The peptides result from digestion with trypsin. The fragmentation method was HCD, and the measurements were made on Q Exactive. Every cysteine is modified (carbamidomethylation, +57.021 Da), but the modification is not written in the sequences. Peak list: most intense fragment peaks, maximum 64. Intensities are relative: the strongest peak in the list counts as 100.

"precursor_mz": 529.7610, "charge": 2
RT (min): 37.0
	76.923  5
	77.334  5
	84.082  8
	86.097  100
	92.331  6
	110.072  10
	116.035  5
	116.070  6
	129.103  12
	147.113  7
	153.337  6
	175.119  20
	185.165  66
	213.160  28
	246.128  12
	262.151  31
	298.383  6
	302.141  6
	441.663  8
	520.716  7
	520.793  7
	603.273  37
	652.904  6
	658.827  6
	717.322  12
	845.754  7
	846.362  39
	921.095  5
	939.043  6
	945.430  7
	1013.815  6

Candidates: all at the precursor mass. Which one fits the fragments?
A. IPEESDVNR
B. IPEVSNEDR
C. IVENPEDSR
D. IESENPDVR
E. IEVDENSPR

Choice C, IVENPEDSR. Matched ions (b and y): 2 for A, 2 for B, 8 for C, 2 for D and 3 for E.

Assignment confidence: 99%
What each peak is: 86.10 = immonium L/I | 175.12 = y1 | 185.17 = a2 | 213.16 = b2 | 262.15 = y2 | 302.14 = y5(2+) | 603.27 = y5 | 717.32 = y6 | 846.36 = y7 | 945.43 = y8